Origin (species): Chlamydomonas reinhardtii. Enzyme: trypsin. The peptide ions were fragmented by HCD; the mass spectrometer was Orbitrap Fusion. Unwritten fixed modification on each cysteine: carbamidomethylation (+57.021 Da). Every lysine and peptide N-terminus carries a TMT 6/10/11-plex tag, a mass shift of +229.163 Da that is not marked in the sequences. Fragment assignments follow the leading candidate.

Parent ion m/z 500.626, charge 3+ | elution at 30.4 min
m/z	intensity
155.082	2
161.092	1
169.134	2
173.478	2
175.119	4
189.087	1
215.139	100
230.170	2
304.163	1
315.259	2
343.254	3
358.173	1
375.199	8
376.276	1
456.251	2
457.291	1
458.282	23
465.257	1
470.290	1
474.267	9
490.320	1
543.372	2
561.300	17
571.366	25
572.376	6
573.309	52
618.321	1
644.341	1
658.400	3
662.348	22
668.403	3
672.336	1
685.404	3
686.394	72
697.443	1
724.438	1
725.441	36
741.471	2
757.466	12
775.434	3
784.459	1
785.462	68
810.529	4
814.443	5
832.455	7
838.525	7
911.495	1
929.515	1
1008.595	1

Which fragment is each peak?
175.12 is y1, 304.16 is y2, 375.20 is y3, 474.27 is y4, 561.30 is y5, 662.35 is y6, 775.43 is y7, 832.46 is y8, 929.52 is y9, 465.26 is y9(2+), 343.25 is b1, 458.28 is b2, 571.37 is b3, 725.44 is b5, 838.53 is b6, 358.17 is y3-17, 644.34 is y6-18, 814.44 is y8-18, 911.50 is y9-18, 1008.60 is b8-18, 315.26 is a1, 543.37 is a3, 697.44 is a5, 810.53 is a6, 230.17 is whole tag

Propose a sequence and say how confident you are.
- LDLPGLTSVAER: high

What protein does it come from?
Low-CO2 inducible protein LCIB (LciB, Q75NZ2), residues 257 to 268 (not unique: other genes encoding it, 1).

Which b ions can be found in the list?
b1, b2, b3, b5 and b6.